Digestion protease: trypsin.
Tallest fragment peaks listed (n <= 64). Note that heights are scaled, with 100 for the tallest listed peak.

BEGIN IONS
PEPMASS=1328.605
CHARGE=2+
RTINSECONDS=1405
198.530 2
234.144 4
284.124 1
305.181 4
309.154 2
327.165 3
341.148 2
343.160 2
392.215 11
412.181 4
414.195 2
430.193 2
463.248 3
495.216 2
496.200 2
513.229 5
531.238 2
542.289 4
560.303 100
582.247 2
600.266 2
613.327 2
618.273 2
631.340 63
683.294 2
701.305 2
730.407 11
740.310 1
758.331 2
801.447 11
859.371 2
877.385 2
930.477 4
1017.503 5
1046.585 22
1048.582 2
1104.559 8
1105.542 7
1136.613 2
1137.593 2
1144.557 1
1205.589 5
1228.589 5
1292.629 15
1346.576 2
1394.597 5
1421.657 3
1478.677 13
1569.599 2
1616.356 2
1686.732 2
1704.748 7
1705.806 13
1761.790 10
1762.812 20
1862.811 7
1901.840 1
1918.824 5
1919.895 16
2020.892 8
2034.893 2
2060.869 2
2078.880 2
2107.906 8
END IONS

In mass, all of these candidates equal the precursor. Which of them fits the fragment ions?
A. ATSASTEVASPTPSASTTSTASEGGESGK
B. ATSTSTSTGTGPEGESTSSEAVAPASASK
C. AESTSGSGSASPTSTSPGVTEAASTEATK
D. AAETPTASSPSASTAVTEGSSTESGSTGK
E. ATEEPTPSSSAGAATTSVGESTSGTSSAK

B, namely ATSTSTSTGTGPEGESTSSEAVAPASASK.

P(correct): 99%
Peak annotations:
  234.144 y2+
  284.124 internal GPE
  305.181 y3+
  327.165 internal APAS
  343.160 b4-H2O+
  392.215 y4+
  414.195 internal PASAS
  430.193 b5-H2O+
  463.248 y5+
  531.238 b6-H2O+
  542.289 y6-H2O+
  560.303 y6+
  613.327 y7-H2O+
  618.273 b7-H2O+
  631.340 y7+
  730.407 y8+
  801.447 y9+
  877.385 b10-H2O+
  930.477 y10+
  1017.503 y11+
  1104.559 y12+
  1205.589 y13+
  1292.629 y14+
  1346.576 b15-H2O+
  1421.657 y15+
  1478.677 y16+
  1761.790 y19+
  1901.840 y21-H2O+
  1919.895 y21+
  2020.892 y22+
  2078.880 b23-H2O+